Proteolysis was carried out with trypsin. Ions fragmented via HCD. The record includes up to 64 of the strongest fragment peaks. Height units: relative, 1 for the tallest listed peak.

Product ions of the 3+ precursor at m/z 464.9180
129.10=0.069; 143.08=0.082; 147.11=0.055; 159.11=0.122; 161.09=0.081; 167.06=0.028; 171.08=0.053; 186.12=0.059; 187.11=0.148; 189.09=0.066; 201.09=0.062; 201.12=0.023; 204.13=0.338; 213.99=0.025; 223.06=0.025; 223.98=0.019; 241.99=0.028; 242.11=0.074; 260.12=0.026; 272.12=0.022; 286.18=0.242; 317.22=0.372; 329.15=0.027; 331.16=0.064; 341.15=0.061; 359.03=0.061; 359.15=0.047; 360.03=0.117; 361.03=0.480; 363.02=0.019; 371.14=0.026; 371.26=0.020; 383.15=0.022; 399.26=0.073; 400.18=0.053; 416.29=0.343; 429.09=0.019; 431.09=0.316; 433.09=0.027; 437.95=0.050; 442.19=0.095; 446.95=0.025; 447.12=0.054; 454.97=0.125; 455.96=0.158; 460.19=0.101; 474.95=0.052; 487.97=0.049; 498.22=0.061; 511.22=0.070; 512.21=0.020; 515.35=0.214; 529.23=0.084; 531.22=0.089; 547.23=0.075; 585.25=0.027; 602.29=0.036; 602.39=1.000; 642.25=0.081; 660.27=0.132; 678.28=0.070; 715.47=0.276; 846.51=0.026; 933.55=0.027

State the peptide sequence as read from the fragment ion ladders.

In neutral form, the 3+ precursor at m/z 464.9180 has a mass of 1391.732 Da.

y series from the C-terminal end, starting value H2O + H+ (19.018):
y1 147.11: +128.09 = K
y2 204.13: +57.02 = G
y3 317.22: +113.09 = L/I
y4 416.29: +99.07 = V
y5 515.35: +99.06 = V
y6 602.39: +87.04 = S
y7 715.47: +113.08 = L/I
y8 846.51: +131.04 = M
y9 933.55: +87.04 = S
MH+ - last y ion: 459.19 = an unassigned stretch

The b series goes from the N-terminus, and its starting value is a proton (1.007):
b2 189.09: +188.08 = a gap consistent with S + T
b3 260.12: +71.03 = A
b4 331.16: +71.04 = A
b6 547.23: +216.07 = a gap consistent with D + T, or E + S
b7 678.28: +131.05 = M

The complement of y 933.55 lies 129.04 from b 331.16: E

These steps get as far as <gap 188.08>AAESMLSVVLGK, leaving the gaps open. Any L could be I.

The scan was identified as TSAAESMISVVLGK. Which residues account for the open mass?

Gap 188.08 -> TS (188.080)
Total: 1391.733 Da calculated, 1391.732 Da from the precursor.

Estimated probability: 99%
Peaks accounted for: 129.10 y1-H2O; 143.08 int. AA; 147.11 y1; 159.11 y3^2; 161.09 a2; 171.08 b2-H2O; 186.12 y2-H2O; 187.11 y2-NH3; 189.09 b2; 201.09 int. AE; 201.12 int. IS; 204.13 y2; 242.11 b3-H2O; 260.12 b3; 272.12 int. AAE; 286.18 int. SVV; 317.22 y3; 331.16 b4; 359.15 int. SAAE; 399.26 y4-NH3; 416.29 y4; 515.35 y5; 529.23 b6-H2O; 547.23 b6; 602.39 y6; 660.27 b7-H2O; 678.28 b7; 715.47 y7; 846.51 y8; 933.55 y9